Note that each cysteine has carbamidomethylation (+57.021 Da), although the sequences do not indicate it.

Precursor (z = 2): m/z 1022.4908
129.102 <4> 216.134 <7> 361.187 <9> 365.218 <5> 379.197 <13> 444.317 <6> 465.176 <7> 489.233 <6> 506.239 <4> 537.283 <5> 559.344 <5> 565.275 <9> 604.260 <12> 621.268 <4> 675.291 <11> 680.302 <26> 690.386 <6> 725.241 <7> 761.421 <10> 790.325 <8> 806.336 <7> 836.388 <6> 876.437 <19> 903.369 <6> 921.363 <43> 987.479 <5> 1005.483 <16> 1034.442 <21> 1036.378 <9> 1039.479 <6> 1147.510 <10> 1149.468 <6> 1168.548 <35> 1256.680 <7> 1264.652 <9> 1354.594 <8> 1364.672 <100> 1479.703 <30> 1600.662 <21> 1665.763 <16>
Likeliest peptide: SKYWDPVYEDAMDLIAK - confident
Monoisotopic mass: 2042.9659 Da | Mass error: +0.5 ppm | Intensity explained: 57% | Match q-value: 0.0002 | Precursor neutral mass: 2042.967 Da
Identified fragments:
- y1-H2O, 129.10
- b2, 216.13
- b3-H2O, 361.19
- b3, 379.20
- y4, 444.32
- int(YWD), 465.18
- int(PVYE), 489.23
- a4, 537.28
- y5, 559.34
- b4, 565.28
- int(PVYED), 604.26
- b5, 680.30
- y6, 690.39
- y7, 761.42
- y9-H2O, 987.48
- y9, 1005.48
- b8, 1039.48
- b11, 1354.59
- y12, 1364.67
- y13, 1479.70
- b13, 1600.66

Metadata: The sample derives from Polytomella sp. SAG 198.80. Sample conditions: strain: SAG 198.80; material: cells; medium: HBP medium with butyrate (1 gC/L); time: exponential growth phase. The digest was prepared with trypsin. Spectra were acquired on Q Exactive HF.